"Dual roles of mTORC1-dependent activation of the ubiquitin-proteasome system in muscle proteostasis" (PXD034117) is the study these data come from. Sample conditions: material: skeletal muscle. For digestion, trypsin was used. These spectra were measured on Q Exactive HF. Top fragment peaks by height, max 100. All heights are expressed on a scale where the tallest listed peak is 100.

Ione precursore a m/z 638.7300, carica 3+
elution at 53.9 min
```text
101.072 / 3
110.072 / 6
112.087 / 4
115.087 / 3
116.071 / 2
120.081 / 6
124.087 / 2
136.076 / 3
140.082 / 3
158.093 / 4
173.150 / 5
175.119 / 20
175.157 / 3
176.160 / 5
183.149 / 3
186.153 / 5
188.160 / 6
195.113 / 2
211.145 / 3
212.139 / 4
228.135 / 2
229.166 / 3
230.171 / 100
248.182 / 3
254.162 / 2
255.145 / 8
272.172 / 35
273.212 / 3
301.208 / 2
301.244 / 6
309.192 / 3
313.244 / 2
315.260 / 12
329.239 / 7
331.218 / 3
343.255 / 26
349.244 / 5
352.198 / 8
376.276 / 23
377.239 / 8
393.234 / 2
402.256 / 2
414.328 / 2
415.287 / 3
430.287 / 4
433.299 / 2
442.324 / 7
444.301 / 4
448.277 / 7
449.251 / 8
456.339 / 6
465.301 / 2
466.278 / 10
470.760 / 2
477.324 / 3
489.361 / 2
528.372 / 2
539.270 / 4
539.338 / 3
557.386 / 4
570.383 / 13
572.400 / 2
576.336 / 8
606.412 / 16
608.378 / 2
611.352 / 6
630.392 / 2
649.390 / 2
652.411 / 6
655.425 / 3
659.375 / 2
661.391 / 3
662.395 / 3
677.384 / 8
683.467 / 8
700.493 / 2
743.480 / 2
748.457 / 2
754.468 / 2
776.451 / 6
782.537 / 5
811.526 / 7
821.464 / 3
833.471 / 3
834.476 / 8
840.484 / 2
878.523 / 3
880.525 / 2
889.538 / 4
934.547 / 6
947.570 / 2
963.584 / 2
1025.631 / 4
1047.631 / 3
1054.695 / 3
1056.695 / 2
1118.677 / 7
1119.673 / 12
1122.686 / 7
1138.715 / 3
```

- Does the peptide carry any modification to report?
  Yes. Mods: a TMT 6/10/11-plex tag on the N-terminus and a TMT 6/10/11-plex tag on K8.

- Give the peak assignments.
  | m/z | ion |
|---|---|
| 175.12 | y1 |
| 272.17 | y2 |
| 611.35 | y5 |
| 1025.63 | y7 |
| 1138.72 | y8 |
| 377.24 | b1 |
| 448.28 | b2 |
| 576.34 | b3 |
| 677.38 | b4 |
| 776.45 | b5 |
| 889.54 | b6 |
| 652.41 | b8^2 |
| 158.09 | y1-17 |
| 254.16 | y2-18 |
| 255.15 | y2-17 |
| 659.38 | b4-18 |
| 349.24 | a1 |
| 649.39 | a4 |
| 748.46 | a5 |
| 528.37 | int IGK[TMT6plex] |
| 101.07 | Q immonium |
| 112.09 | R-17 immonium |
| 120.08 | F immonium |
| 230.17 | intact tag |

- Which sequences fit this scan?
  [TMT6plex]-FAQTVIGK[TMT6plex]PIEPR
Estimated confidence: 0.90
Looks chimeric with: [TMT6plex]-LLNIQPPPR [z=2] - b2 456.34, y4 466.28, b3 570.38, b4 683.47, b5 811.53, y7 821.46, y8 934.55